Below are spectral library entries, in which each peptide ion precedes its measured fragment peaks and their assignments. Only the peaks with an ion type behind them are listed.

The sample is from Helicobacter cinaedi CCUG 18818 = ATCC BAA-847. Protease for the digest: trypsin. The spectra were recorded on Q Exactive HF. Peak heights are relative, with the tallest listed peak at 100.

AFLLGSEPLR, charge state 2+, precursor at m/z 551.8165
120.08 36 Imm-F
143.12 3 int. LG-CO
171.11 3 int. LG
175.12 11 y1
183.15 2 int. PL-CO
191.12 50 a2
199.18 17 int. LL-CO
211.15 3 int. PL
219.11 66 b2
227.17 3 int. LL
233.16 3 int. FL-CO
261.16 3 int. FL
332.20 17 b3
368.23 15 y3-NH3
385.26 21 y3
514.30 4 y4
601.33 11 y5
658.35 100 y6
771.44 69 y7
884.52 32 y8
Certainty: 99%

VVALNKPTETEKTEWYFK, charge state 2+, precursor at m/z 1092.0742
129.10 36 y1-H2O
130.09 6 y1-NH3
147.11 8 y1
157.13 7 int. AL-CO
171.15 24 a2
185.13 11 int. AL
199.14 48 b2
228.13 6 int. LN
243.15 36 int. NK
270.18 82 b3
284.20 7 int. VAL
294.18 22 y2
299.17 18 int. ALN
355.27 13 a4
356.23 7 int. LNK
383.27 14 b4
398.24 9 int. VALN
417.18 5 int. TEW
427.27 4 int. ALNK
457.24 20 y3
497.31 7 b5
558.24 5 int. PTETE
643.32 15 y4
686.34 8 int. PTETEK
772.36 7 y5
779.87 10 y12^2
843.93 13 y13^2
873.42 11 y6
900.94 6 y14^2
984.48 8 y7-NH3
993.01 14 y16^2
1001.50 13 y7
1083.55 11 prec-NH3^2
1231.59 9 y9
1360.64 5 y10
1461.68 6 y11
1541.74 8 y12-NH3
1558.75 100 y12
1686.84 12 y13
1726.90 5 b15
1800.86 5 y14
Certainty: 99%